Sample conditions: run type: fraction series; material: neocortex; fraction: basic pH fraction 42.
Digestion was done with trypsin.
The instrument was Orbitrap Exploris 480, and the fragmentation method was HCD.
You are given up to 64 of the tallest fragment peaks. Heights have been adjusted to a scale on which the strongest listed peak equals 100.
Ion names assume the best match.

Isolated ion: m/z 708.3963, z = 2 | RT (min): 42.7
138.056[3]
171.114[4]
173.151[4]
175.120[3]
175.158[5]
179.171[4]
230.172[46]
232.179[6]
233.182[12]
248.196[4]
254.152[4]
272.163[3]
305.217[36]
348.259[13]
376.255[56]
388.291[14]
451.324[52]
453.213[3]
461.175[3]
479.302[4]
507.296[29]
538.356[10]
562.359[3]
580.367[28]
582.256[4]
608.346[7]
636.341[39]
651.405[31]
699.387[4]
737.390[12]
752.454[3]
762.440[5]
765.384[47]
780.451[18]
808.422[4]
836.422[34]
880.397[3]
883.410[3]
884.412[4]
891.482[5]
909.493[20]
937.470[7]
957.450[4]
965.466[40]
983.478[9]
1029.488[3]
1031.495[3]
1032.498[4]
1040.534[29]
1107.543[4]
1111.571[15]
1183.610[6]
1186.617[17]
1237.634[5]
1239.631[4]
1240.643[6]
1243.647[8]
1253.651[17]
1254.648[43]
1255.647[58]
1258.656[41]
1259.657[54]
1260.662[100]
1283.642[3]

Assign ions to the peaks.
| m/z | ion |
|---|---|
| 451.32 | y1 +K[TMTpro] |
| 580.37 | y2 +E |
| 651.41 | y3 +A |
| 780.45 | y4 +E |
| 909.49 | y5 +E |
| 1040.53 | y6 +M |
| 376.26 | b1 +[TMTpro]-A |
| 507.30 | b2 +M |
| 636.34 | b3 +E |
| 765.38 | b4 +E |
| 836.42 | b5 +A |
| 965.47 | b6 +E |
| 562.36 | y2-H2O |
| 762.44 | y4-H2O |
| 891.48 | y5-H2O |
| 348.26 | a1 |
| 479.30 | a2 |
| 608.35 | a3 |
| 737.39 | a4 |
| 808.42 | a5 |
| 937.47 | a6 |
| 699.39 | p-H2O 2+ |
| 461.18 | internal MEEA |
| 305.22 | intact tag |

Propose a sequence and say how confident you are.
  [TMTpro]-AMEEAEK[TMTpro]	confident, 99%

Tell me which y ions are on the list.
y1, y2, y3, y4, y5 and y6.